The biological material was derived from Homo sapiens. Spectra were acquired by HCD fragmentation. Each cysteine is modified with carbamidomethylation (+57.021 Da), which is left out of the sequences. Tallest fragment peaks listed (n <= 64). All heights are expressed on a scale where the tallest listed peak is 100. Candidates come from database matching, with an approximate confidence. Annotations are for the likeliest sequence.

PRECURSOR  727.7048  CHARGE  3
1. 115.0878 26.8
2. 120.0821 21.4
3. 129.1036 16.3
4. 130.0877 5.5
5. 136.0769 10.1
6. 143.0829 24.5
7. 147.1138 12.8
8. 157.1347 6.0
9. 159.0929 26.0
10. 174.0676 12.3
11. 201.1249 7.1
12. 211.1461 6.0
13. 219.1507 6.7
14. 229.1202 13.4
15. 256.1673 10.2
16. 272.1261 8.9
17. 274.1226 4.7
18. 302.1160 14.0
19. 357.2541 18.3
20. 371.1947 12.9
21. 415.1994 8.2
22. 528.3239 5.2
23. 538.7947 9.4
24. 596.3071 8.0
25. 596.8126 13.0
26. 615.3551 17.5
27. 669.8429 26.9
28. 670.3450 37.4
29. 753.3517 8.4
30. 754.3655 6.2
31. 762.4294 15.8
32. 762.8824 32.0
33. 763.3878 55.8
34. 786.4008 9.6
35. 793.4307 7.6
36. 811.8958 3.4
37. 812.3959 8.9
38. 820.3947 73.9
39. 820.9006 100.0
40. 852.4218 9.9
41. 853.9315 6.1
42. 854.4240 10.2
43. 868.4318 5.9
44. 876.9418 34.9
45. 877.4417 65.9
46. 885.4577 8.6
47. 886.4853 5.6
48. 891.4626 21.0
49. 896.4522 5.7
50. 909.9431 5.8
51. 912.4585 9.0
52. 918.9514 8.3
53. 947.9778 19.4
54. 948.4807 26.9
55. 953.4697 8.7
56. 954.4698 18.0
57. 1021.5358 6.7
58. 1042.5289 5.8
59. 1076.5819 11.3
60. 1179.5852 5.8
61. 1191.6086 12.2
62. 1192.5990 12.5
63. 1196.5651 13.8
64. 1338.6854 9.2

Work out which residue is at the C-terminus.
The residue is lysine (K).

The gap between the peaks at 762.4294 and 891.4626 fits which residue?
The spacing comes out at 129.0332. That corresponds to glutamate (E), residue mass 129.0426.

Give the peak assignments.
y14^2+ M+1 820.9006
y14^2+ 820.3947
y15^2+ M+1 877.4417
y13^2+ M+1 763.3878
y12^2+ M+1 670.3450
y15^2+ 876.9418
y13^2+ 762.8824
y17^2+ M+1 948.4807
y12^2+ 669.8429
imm(W) 159.0929
imm(F) 120.0821
y8 891.4626
y17^2+ 947.9778
y3 357.2541
y6 615.3551
y1-H2O 129.1036
y7 762.4294
internal-AAID 371.1947
y1 147.1138
y11 1191.6086
y10 1076.5819
internal-AAI 256.1673
y10^2+ 538.7947
y12 1338.6854
y16^2+ 912.4585
internal-IDW 415.1994
y11^2+ 596.3071
y13-NH3^2+ 754.3655
y15-NH3^2+ 868.4318
y1-NH3 130.0877
y5 528.3239

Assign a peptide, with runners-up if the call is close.
SAKAAIDWFDGKEFSGNPIK
P(correct): 90%

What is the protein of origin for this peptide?
RNA-binding protein FUS (FUS, P35637), residues 346 to 365.

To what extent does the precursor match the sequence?
The m/z calculates to 727.7040, so the error is +1.1 ppm.

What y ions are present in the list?
y1, y3, y5, y6, y7, y8, y10, y11, y12, y13, y14, y15, y16 and y17.

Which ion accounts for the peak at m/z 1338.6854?
The peak at m/z 1338.6854 is the ion y12, which here means the last 12 residues (FDGKEFSGNPIK), charge 1+.